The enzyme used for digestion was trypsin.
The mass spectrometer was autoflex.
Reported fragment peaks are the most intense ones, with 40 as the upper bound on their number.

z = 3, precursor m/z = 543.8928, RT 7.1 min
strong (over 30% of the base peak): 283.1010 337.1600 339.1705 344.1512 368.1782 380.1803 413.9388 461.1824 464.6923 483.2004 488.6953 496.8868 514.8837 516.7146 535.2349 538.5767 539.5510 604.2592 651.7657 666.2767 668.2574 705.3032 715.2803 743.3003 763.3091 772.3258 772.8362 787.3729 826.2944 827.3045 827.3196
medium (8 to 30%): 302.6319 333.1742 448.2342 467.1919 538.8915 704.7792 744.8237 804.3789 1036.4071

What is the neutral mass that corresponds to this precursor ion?
Taking the proton mass 1.00728 off the m/z and then multiplying by 3 gives 1628.657 Da.

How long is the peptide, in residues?
The peptide has 15 residues.

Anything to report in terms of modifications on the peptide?
Yes. To be listed: carbamidomethylation on C9.

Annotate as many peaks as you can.
ion	m/z
b(6)++	302.63
y(3)	333.17
b(7)-H2O++	344.15
b(5)	467.19
y(14)+++	514.88
y(5)	535.23
b(6)	604.26
y(6)	666.28
b(13)-H2O++	704.78
b(7)	705.30
y(13)++	743.30
y(14)-NH3++	763.31
b(8)	804.38
y(7)	826.29

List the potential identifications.
SGGQHHTVC(+57.02)MDSEGK
P(correct): 0.99